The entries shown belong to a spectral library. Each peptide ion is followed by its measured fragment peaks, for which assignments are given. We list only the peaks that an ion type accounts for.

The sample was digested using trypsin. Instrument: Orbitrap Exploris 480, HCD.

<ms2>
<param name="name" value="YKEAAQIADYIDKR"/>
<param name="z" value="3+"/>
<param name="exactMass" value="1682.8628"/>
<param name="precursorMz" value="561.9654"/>
<mz>101.072 136.077 175.120 200.105 271.143 275.141 292.171 303.215 346.178 347.700 418.247 531.329 632.336 691.341 694.396 696.860 760.919 804.430 809.423 880.456 990.497 993.545</mz>
<intensity>11 86 54 18 13 9 11 61 11 17 13 22 14 39 49 37 17 12 62 100 14 27</intensity>
<label>"Imm-Q" "Imm-Y" "y1" "int AQ" "int AAQ" "b2-NH3" "b2" "y2" "b6^2+" "y5^2+" "y3" "y4" "y11^2+" "b6" "y5" "y12^2+" "y13^2+" "b7" "y6" "y7" "b9" "y8"</label>
</ms2>
ID confidence: very high

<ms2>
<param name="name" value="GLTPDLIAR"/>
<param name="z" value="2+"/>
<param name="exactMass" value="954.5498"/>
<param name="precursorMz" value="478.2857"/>
<mz>143.119 171.114 175.120 187.145 197.130 213.089 215.140 246.158 272.162 294.183 326.173 342.707 359.244 384.228 393.233 469.280 472.328 587.354 684.408 785.456</mz>
<intensity>35 76 26 13 3 8 6 4 9 8 6 53 8 10 12 16 30 36 100 18</intensity>
<label>"a2" "b2" "y1" "int LT-CO" "int LT-H2O" "int PD" "int LT" "y2" "b3" "y5^2+" "int PDL" "y6^2+" "y3" "y7-H2O^2+" "y7^2+" "prec-H2O^2+" "y4" "y5" "y6" "y7"</label>
</ms2>
ID confidence: very high

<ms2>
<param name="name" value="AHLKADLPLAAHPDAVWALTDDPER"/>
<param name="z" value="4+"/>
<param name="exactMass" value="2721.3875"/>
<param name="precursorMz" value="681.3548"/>
<mz>110.072 159.093 175.121 209.106 322.189 401.218 516.243 631.269 676.855 732.314 742.868 761.413 810.952 827.399 845.413 903.993 904.493 916.435 939.509</mz>
<intensity>21 59 14 30 21 76 35 43 23 85 18 39 100 15 34 30 42 15 55</intensity>
<label>"Imm-H" "Imm-W" "y1" "b2" "b3" "y3" "y4" "y5" "prec-H2O^4+" "y6" "y13^2+" "b15^2+" "b16^2+" "y7-H2O" "y7" "b17^2+" "b17^2+ M+1" "y8" "b18^2+"</label>
</ms2>
ID confidence: high